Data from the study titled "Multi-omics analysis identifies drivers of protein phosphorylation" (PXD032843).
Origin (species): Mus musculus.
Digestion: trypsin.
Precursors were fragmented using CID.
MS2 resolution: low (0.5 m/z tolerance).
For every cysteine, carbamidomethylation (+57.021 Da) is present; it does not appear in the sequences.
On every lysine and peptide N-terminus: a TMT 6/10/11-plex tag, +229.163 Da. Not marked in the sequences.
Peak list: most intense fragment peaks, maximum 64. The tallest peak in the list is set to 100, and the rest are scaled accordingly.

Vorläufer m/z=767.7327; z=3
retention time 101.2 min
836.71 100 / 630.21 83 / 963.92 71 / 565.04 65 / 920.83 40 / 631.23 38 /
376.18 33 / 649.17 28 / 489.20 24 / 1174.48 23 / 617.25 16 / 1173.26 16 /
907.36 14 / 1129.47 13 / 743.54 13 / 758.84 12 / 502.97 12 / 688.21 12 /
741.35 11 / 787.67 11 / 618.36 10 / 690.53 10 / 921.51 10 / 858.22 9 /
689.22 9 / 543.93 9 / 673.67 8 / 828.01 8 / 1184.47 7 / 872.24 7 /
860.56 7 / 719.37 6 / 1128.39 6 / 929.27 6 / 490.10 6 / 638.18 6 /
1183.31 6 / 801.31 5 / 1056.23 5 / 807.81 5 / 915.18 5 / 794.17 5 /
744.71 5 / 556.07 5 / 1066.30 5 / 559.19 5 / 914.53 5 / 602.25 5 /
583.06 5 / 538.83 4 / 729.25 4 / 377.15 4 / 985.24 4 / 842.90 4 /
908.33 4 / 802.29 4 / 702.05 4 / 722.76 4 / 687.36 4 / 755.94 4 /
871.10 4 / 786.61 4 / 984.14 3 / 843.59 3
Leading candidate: EEAAPPT[+79.9663]PAPDDLAQLK
Confidence: very high
Close rivals: -
Modified residues: phosphorylation on T7
Elemental formula: C93[13C]8H164N21[15N]2O35P
Precursor error: +2.4 ppm
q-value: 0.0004
From protein: Protein LYRIC (Mtdh, Q80WJ7)
Location: 90-106
Precursor neutral mass: 2300.176 Da
Peaks accounted for: 376.18 is y1, 377.15 is y1 isotope, 489.20 is y2, 490.10 is y2 isotope, 502.97 is b8-H3PO4++ or b7++, 559.19 is b3, 565.04 is y8++, 617.25 is y3, 630.21 is b4, 631.23 is b4 isotope, 649.17 is y10++, 688.21 is y4, 690.53 is y11-H3PO4++, 758.84 is b13-H3PO4++, 787.67 is y12++, 801.31 is y5, 836.71 is y13++, 842.90 is b14++, 858.22 is b15-H3PO4++ or y15-H3PO4++, 907.36 is b7-H3PO4 or y15++, 914.53 is b16-H3PO4++, 963.92 is b16++, 1173.26 is b9